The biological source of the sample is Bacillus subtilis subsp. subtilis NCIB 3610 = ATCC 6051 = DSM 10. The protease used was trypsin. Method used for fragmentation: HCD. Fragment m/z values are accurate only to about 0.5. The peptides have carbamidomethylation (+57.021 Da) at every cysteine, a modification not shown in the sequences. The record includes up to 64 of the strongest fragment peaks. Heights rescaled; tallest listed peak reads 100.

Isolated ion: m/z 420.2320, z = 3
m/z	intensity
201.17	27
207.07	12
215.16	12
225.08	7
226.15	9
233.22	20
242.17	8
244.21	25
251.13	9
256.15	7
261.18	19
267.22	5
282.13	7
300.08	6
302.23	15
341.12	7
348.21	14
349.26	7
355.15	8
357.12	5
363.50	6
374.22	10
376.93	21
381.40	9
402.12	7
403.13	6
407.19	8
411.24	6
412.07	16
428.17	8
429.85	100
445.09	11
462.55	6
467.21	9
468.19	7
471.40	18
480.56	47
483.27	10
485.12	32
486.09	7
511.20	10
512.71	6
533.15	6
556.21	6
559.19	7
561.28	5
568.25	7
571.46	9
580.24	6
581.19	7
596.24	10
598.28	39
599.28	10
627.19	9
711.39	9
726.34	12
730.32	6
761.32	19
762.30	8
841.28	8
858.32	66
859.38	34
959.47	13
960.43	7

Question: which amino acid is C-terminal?
It is lysine (K).

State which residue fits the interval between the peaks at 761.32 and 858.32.
They sit 97.00 apart, and that matches proline (P) (residue mass 97.05).

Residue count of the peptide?
11 residues.

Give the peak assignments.
- y2, 261.18
- b3-H2O, 282.13
- b3, 300.08
- y3, 348.21
- y6^2+, 381.40
- y7^2+, 429.85
- y4-H2O, 467.21
- y8-H2O^2+, 471.40
- y8^2+, 480.56
- y4, 485.12
- y4 iso1, 486.09
- y10-H2O^2+, 571.46
- y5, 598.28
- y5 iso1, 599.28
- y6, 761.32
- y6 iso1, 762.30
- y7, 858.32
- y7 iso1, 859.38
- y8, 959.47
- y8 iso1, 960.43

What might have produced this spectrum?
VSLTPYLHSNK, secure, 99%

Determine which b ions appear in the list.
b3.

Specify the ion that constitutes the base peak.
It is y7^2+ at m/z 429.85: the last 7 residues (PYLHSNK), charge 2+.

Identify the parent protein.
UPF0759 protein YunF (yunF, O32135), residues 94 to 104.